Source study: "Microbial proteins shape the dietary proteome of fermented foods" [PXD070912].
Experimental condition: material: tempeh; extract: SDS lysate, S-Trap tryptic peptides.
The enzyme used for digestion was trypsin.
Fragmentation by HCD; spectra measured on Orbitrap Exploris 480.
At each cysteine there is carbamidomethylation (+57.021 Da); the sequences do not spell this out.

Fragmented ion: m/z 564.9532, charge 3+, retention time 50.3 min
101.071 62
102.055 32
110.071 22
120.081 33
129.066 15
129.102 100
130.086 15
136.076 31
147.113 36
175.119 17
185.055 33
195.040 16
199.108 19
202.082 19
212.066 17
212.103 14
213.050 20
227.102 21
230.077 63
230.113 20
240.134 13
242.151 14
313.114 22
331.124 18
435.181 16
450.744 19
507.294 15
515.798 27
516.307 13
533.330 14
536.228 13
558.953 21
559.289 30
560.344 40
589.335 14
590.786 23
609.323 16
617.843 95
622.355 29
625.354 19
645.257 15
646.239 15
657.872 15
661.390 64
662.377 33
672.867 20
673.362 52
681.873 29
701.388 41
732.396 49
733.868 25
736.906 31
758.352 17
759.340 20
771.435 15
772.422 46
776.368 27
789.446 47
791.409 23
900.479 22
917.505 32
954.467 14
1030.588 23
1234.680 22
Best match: DNTQGFLQQTGEKVK
Estimated probability: 0.90
Elemental formula: C72H117N21O26
Mass error: -6.0 ppm
Share of listed intensity explained: 68%
Bonds covered: 10 of 14
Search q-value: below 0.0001
Measured neutral mass: 1691.838 Da
Order not fixed by the main ion series: D1-N2, G11-V14
Fragment ions:
101.071 62 Imm-Q
102.055 32 Imm-E
110.071 22 unknown
120.081 33 Imm-F
129.066 15 unknown
129.102 100 y1-H2O
130.086 15 y1-NH3
136.076 31 unknown
147.113 36 y1
175.119 17 unknown
185.055 33 unknown
195.040 16 unknown
199.108 19 unknown
202.082 19 a2
212.066 17 b2-H2O
212.103 14 int. TQ-H2O
213.050 20 b2-NH3
227.102 21 unknown
230.077 63 b2
230.113 20 int. TQ
240.134 13 unknown
242.151 14 int. LQ
313.114 22 b3-H2O
331.124 18 b3
435.181 16 unknown
450.744 19 y8-NH3^2
507.294 15 unknown
515.798 27 y9^2
516.307 13 unknown
533.330 14 unknown
536.228 13 unknown
558.953 21 parent-H2O^3
559.289 30 parent-H2O^3 iso1
560.344 40 y5
589.335 14 y10^2
590.786 23 unknown
609.323 16 y11-NH3^2
617.843 95 y11^2
622.355 29 unknown
625.354 19 unknown
645.257 15 b6-H2O
646.239 15 unknown
657.872 15 unknown
661.390 64 y6
662.377 33 unknown
672.867 20 y12-H2O^2
673.362 52 y12-NH3^2
681.873 29 y12^2
701.388 41 unknown
732.396 49 y13^2
733.868 25 unknown
736.906 31 unknown
758.352 17 b7-H2O
759.340 20 unknown
771.435 15 y7-H2O
772.422 46 y7-NH3
776.368 27 unknown
789.446 47 y7
791.409 23 unknown
900.479 22 y8-NH3
917.505 32 y8
954.467 14 unknown
1030.588 23 y9
1234.680 22 y11